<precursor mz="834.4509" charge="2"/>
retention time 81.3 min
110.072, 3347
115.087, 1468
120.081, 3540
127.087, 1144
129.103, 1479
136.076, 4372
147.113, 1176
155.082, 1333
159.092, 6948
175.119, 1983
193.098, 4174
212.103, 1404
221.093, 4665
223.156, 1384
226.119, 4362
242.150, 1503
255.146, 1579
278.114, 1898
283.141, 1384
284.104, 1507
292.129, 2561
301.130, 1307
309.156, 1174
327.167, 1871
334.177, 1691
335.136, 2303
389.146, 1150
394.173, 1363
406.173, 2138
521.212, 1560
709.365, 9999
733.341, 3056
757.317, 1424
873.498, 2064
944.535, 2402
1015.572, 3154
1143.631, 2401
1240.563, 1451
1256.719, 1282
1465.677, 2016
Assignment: GPGAELQAAGSLVWGVR, 99%
Mass error: +4.9 ppm; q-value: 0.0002; Taxon: Homo sapiens; Observed mass: 1666.887 Da; Order not fixed by the main ion series: G1-P2, G10-V16
Assignments:
110.072, 3347 <?>
115.087, 1468 <?>
120.081, 3540 <?>
127.087, 1144 <a2>
129.103, 1479 <?>
136.076, 4372 <?>
147.113, 1176 <?>
155.082, 1333 <b2>
159.092, 6948 <imm W>
175.119, 1983 <y1>
193.098, 4174 <?>
212.103, 1404 <b3>
221.093, 4665 <?>
223.156, 1384 <?>
226.119, 4362 <internal PGA>
242.150, 1503 <?>
255.146, 1579 <a4>
278.114, 1898 <?>
283.141, 1384 <b4>
284.104, 1507 <?>
292.129, 2561 <?>
301.130, 1307 <?>
309.156, 1174 <?>
327.167, 1871 <?>
334.177, 1691 <?>
335.136, 2303 <?>
389.146, 1150 <?>
394.173, 1363 <b5-H2O>
406.173, 2138 <?>
521.212, 1560 <?>
709.365, 9999 <?>
733.341, 3056 <?>
757.317, 1424 <?>
873.498, 2064 <y8>
944.535, 2402 <y9>
1015.572, 3154 <y10>
1143.631, 2401 <y11>
1240.563, 1451 <?>
1256.719, 1282 <y12>
1465.677, 2016 <?>

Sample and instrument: The specimen is from Homo sapiens. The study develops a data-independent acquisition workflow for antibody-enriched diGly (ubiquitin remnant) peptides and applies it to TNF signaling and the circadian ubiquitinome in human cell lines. The sample: strain: U2OS; material: cells; treatment: MG132 (proteasome inhibitor); dose: 10 µM; time: 4 h; medium: DMEM with 10% fetal bovine serum; extract: diGly (K-ε-GG) antibody enrichment; fraction: pool P1. Proteins were proteolysed with trypsin. Spectra were recorded on Q Exactive using HCD fragmentation.